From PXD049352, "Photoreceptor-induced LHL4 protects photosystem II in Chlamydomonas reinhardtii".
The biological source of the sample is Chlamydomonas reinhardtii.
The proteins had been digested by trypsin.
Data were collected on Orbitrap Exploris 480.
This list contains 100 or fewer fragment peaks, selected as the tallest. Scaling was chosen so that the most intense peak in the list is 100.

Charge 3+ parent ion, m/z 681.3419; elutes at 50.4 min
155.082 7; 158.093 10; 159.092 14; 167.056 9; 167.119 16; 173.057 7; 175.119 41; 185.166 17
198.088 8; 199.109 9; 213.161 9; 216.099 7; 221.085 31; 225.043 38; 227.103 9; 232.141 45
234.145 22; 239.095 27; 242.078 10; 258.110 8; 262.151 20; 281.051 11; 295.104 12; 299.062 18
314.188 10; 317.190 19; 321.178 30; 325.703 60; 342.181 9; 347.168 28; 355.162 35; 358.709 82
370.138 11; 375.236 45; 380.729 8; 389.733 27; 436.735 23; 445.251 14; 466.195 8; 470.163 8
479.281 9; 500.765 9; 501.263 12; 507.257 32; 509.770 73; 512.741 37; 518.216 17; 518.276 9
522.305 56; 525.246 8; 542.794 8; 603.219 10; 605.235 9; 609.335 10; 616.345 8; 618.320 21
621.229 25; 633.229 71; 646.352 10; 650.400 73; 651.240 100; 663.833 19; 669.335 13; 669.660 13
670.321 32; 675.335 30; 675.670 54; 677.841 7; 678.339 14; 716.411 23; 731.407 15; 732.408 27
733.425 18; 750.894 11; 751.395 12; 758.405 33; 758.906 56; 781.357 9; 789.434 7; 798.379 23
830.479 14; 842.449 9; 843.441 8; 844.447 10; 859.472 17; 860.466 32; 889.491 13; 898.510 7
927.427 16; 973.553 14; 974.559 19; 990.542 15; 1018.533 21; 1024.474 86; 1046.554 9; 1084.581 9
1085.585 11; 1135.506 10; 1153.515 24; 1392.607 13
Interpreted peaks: imm W = 159.092; y2 = 234.145; y3 = 321.178; internal QEP = 355.162; b7-NH3^2+ = 436.735; b7^2+ = 445.251; b8-H2O^2+ = 500.765; y4 = 507.257; b8^2+ = 509.770; y8^2+ = 512.741; y5 = 670.321; precursor-H2O^3+ = 675.335; precursor-H2O^3+ M+1 = 675.670; b11-H2O^2+ = 677.841; b11-NH3^2+ = 678.339; y6-NH3 = 781.357; y6 = 798.379; b7 = 889.491; y7 = 927.427; a8 = 990.542; b8 = 1018.533; y8 = 1024.474; y9-H2O = 1135.506; y9 = 1153.515; y11-H2O = 1392.607
Top candidate: KFISREQEPEQYWSSK
Estimated confidence: good
Modified residues: none
Molecular formula: C92H136N24O29
Monoisotopic mass: 2040.9905 Da
Mass error: +6.5 ppm
Intensity explained: 30%
Bond coverage: 8 of 15
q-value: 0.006
Protein match: Uncharacterized protein (CHLRE_03g151200v5, A8J2N2)
Neutral mass: 2041.004 Da
Order taken from the database: K1-Q7, S15-K16